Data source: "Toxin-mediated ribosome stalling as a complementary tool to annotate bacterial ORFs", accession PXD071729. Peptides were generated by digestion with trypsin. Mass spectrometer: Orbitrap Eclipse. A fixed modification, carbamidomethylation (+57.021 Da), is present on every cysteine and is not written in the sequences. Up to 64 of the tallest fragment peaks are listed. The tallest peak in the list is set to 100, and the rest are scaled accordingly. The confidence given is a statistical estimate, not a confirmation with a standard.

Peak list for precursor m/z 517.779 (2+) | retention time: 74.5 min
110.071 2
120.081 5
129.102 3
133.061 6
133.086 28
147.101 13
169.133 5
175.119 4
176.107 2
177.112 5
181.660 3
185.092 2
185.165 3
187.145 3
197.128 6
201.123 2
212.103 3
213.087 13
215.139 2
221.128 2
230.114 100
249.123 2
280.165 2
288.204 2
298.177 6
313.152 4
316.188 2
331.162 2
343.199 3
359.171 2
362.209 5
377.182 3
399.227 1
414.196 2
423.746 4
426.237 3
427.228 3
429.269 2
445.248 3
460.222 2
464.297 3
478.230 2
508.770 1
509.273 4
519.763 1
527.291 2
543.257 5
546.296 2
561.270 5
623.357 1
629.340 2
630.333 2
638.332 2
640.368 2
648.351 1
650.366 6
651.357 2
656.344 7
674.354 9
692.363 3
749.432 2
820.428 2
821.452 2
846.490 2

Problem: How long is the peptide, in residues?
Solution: A total of 9 residues.

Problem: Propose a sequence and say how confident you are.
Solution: FTQTTLIPN, very high

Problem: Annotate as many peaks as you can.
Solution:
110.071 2 ?
120.081 5 Imm-F
129.102 3 ?
133.061 6 y1
133.086 28 ?
147.101 13 ?
169.133 5 ?
175.119 4 ?
176.107 2 ?
177.112 5 ?
181.660 3 ?
185.092 2 ?
185.165 3 ?
187.145 3 int(TL-CO)
197.128 6 int(TL-H2O)
201.123 2 ?
212.103 3 y2-H2O
213.087 13 y2-NH3
215.139 2 int(TL)
221.128 2 a2
230.114 100 y2
249.123 2 b2
280.165 2 ?
288.204 2 ?
298.177 6 int(TTL-H2O)
313.152 4 int(TQT-H2O)
316.188 2 int(TTL)
331.162 2 int(TQT)
343.199 3 y3
359.171 2 b3-H2O
362.209 5 ?
377.182 3 b3
399.227 1 ?
414.196 2 ?
423.746 4 ?
426.237 3 ?
427.228 3 ?
429.269 2 int(TTLI)
445.248 3 ?
460.222 2 b4-H2O
464.297 3 ?
478.230 2 b4
508.770 1 p-H2O²⁺
509.273 4 ?
519.763 1 ?
527.291 2 ?
543.257 5 ?
546.296 2 ?
561.270 5 b5-H2O
623.357 1 ?
629.340 2 ?
630.333 2 ?
638.332 2 ?
640.368 2 y6-H2O
648.351 1 ?
650.366 6 ?
651.357 2 ?
656.344 7 ?
674.354 9 b6-H2O
692.363 3 b6
749.432 2 ?
820.428 2 ?
821.452 2 ?
846.490 2 ?

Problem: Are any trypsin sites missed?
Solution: It has none.

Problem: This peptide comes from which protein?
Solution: Uncharacterized HTH-type transcriptional regulator Rv0472c (Rv0472c, P9WMD9), residues 79 to 87.

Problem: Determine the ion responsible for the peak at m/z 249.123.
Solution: The ion observed at m/z 249.123 is b2. It represents the first 2 residues (FT), charge 1+.